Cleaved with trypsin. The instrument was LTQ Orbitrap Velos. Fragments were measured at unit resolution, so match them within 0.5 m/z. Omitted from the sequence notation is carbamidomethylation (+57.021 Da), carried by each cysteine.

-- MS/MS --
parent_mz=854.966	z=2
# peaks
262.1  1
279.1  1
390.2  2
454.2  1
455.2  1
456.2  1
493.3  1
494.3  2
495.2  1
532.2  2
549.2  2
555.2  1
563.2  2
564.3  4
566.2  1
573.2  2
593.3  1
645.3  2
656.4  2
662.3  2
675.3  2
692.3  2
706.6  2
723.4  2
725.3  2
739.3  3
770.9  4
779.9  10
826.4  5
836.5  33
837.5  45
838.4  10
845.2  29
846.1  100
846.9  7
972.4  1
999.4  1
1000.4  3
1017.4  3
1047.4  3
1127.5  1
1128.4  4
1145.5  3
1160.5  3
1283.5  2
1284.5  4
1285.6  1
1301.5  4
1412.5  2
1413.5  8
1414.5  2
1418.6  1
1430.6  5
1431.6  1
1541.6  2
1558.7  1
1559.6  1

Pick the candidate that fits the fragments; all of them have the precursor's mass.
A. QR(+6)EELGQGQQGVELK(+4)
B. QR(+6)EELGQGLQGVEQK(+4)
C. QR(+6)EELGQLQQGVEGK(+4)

Pick B, QR(+6)EELGQGLQGVEQK(+4). Matches (b and y ions) = 9 for A, 16 for B and 9 for C.

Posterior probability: 0.99
What each peak is: 279.1 -> y2+ | 564.3 -> y5+ | 675.3 -> y6-NH3+ | 779.9 -> b14++ | 846.1 -> parent-H2O++ | 999.4 -> b9-H2O+ | 1000.4 -> b9-NH3+ | 1017.4 -> b9+ | 1047.4 -> y10+ | 1128.4 -> b10-NH3+ | 1145.5 -> b10+ | 1160.5 -> y11+ | 1284.5 -> b12-NH3+ | 1285.6 -> b12-NH3+ isotope | 1301.5 -> b12+ | 1412.5 -> b13-H2O+ | 1413.5 -> b13-NH3+ | 1414.5 -> b13-NH3+ isotope | 1430.6 -> b13+ | 1431.6 -> b13+ isotope | 1541.6 -> b14-NH3+ | 1558.7 -> b14+ | 1559.6 -> b14+ isotope